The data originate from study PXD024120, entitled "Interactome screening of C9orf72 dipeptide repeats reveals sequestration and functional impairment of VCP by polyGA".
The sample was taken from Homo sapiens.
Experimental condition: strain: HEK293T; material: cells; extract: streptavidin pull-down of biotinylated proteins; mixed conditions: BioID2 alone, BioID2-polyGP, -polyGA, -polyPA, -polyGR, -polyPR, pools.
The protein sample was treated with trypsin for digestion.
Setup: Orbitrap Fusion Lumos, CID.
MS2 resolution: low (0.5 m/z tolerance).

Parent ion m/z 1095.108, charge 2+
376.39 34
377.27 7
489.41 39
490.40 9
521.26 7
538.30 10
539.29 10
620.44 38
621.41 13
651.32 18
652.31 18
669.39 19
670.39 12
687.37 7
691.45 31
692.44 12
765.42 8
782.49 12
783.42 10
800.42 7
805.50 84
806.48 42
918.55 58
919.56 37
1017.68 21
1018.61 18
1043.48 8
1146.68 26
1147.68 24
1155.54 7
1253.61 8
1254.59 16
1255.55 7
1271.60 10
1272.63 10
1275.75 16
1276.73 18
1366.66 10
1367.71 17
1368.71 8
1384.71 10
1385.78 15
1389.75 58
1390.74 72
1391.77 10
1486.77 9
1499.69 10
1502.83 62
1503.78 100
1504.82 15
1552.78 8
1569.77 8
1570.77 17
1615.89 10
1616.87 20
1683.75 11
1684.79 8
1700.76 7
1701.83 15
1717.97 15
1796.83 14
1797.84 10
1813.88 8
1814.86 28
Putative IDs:
1. SLSNATIINEEVLNAMLK(+229.16) [confident]
Theoretical neutral mass: 2188.1976 Da
Bond coverage: 12 of 17
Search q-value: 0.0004
Matched peaks: y1 376.39; y1 iso1 377.27; y2 489.41; y2 iso1 490.40; y3 620.44; y3 iso1 621.41; b7-H2O 669.39; b7 687.37; y4 691.45; y4 iso1 692.44; b8-H2O 782.49; b8 800.42; y5 805.50; y5 iso1 806.48; y6 918.55; y6 iso1 919.56; y7 1017.68; b10 1043.48; y8 1146.68; b11-NH3 1155.54; b12-H2O 1253.61; b12-NH3 1254.59; b12-NH3 iso1 1255.55; b12 1271.60; b12 iso1 1272.63; y9 1275.75; b13-H2O 1366.66; b13-NH3 1367.71; b13-NH3 iso1 1368.71; b13 1384.71; y10 1389.75; y11 1502.83; b15-NH3 1552.78; b15 1569.77; y12 1615.89; b16-NH3 1683.75; b16-NH3 iso1 1684.79; b16 1700.76; b17 1813.88